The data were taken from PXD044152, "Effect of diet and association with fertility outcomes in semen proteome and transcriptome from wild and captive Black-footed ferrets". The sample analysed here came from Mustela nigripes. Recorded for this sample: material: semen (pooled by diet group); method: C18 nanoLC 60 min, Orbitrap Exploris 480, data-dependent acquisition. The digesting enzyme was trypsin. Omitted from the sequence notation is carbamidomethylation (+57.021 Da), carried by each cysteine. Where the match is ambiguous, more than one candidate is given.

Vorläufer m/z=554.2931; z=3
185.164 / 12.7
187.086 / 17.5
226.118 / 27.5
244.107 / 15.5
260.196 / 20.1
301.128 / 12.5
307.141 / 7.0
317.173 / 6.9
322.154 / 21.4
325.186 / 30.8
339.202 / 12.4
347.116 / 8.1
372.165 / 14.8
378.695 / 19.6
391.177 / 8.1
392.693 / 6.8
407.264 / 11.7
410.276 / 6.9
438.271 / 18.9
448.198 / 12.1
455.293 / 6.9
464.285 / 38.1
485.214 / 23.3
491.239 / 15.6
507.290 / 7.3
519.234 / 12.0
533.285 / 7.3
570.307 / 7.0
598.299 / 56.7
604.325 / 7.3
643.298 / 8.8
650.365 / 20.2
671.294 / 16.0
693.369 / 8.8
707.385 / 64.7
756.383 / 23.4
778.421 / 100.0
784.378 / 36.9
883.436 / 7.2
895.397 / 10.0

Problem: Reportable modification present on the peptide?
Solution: No.

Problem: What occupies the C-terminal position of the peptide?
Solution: That is lysine (K).

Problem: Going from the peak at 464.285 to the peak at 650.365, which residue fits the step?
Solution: Taking the difference yields 186.080, in agreement with tryptophan (W), residue mass 186.079.

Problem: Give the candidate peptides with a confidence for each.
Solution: IPQVCWVAGWGFLK
Match confidence: 99%
Lower-ranked matches: none in contention

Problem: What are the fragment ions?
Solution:
- 226.118: internal-PQ
- 244.107: internal-GW
- 260.196: y2
- 301.128: internal-GWG
- 317.173: y5-NH3^2
- 325.186: internal-PQV
- 339.202: b3
- 347.116: internal-CW
- 372.165: internal-AGWG
- 391.177: internal-WGF
- 407.264: y3
- 410.276: a4
- 438.271: b4
- 448.198: internal-GWGF
- 464.285: y4
- 485.214: internal-PQVC
- 570.307: a5
- 598.299: b5
- 650.365: y5
- 671.294: internal-PQVCW
- 707.385: y6
- 756.383: a6
- 778.421: y7
- 784.378: b6